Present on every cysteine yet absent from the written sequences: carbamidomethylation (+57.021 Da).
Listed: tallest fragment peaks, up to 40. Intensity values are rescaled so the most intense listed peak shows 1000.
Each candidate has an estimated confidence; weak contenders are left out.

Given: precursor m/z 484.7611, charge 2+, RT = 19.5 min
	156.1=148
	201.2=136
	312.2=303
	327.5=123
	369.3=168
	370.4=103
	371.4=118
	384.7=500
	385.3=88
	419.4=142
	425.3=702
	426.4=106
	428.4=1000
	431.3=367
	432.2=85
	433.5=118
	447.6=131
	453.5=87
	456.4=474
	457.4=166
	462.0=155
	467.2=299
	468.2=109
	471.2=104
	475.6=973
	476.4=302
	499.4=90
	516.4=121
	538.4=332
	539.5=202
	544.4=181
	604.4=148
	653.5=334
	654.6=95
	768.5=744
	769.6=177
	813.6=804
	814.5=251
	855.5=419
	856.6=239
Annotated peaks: [(156.1, "y_1"), (312.2, "y_2"), (425.3, "y_3"), (538.4, "y_4"), (653.5, "y_5"), (327.5, "y_5^2"), (768.5, "y_6"), (384.7, "y_6^2"), (855.5, "y_7"), (428.4, "y_7^2"), (201.2, "b_2"), (431.3, "b_4"), (544.4, "b_5"), (813.6, "b_7"), (516.4, "a_5"), (475.6, "p-H2O^2"), (426.4, "y_3+i"), (432.2, "b_4+i"), (654.6, "y_5+i"), (769.6, "y_6+i"), (814.5, "b_7+i"), (856.6, "y_7+i")]
Suggested sequence: ISDDIIRH
Match probability: 0.99
Monoisotopic mass: 967.5087 Da; Error: -1.1 ppm; Share of listed intensity explained: 73%; Backbone bonds with an ion: 7 of 7; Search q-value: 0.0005; Protein: Small ribosomal subunit protein bS6 (rpsF, P21468); Taxon: Bacillus subtilis; Order not shown by the fragments: none

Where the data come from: Species: Bacillus subtilis subsp. subtilis str. 168. Recorded for this sample: strain: 168 trp+; material: cells (intracellular proteins); extract: Lys-C digest; method: LTQ Orbitrap Elite, CID. Fragmented by CID. Fragment tolerance: 0.5 m/z.